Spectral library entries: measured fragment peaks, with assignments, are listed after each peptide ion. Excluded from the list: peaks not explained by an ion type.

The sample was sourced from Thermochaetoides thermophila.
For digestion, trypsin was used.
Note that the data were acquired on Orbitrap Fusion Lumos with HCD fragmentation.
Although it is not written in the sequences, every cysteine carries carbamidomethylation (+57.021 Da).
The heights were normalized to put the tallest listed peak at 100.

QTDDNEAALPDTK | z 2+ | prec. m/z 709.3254
[202.118, 4] [a2] [212.103, 5] [b2-H2O] [213.087, 8] [b2-NH3] [230.113, 5] [b2] [230.150, 6] [y2-H2O]
[244.092, 6] [internal NE] [248.160, 46] [y2] [272.125, 5] [internal EAA] [314.134, 6] [internal PDT] [363.187, 9] [y3]
[442.156, 8] [b4-H2O] [442.230, 8] [y4-H2O] [443.140, 4] [b4-NH3] [460.240, 100] [y4] [557.182, 5] [b5-NH3]
[573.324, 24] [y5] [644.361, 17] [y6] [685.242, 5] [b6-H2O] [686.226, 22] [b6-NH3] [700.319, 27] [precursor-H2O(2+)]
[715.397, 19] [y7] [757.263, 12] [b7-NH3] [827.315, 20] [b8-H2O] [844.439, 5] [y8] [940.401, 12] [b9-H2O]
[958.489, 7] [y9] [1188.537, 8] [y11]
Reliability: very strong, 99%

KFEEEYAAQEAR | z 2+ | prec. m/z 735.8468
[246.156, 23] [y2] [258.160, 6] [b2-H2O] [259.093, 4] [internal EE] [276.170, 15] [b2] [277.118, 4] [internal FE]
[387.203, 10] [b3-H2O] [388.135, 3] [internal EEE] [388.189, 4] [b3-NH3] [405.214, 11] [b3] [406.161, 4] [internal FEE]
[503.257, 7] [y4] [516.241, 5] [b4-H2O] [534.259, 3] [b4] [574.294, 24] [y5] [645.330, 29] [y6]
[663.298, 5] [b5] [727.332, 12] [precursor-NH3(2+)] [791.365, 5] [y7-NH3] [798.367, 5] [a6] [808.394, 54] [y7]
[826.361, 5] [b6] [897.403, 5] [b7] [937.436, 46] [y8] [1048.462, 6] [y9-H2O] [1066.478, 52] [y9]
[1177.505, 9] [y10-H2O] [1195.521, 100] [y10] [1225.538, 4] [b10] [1342.589, 98] [y11]
Reliability: very strong, 99%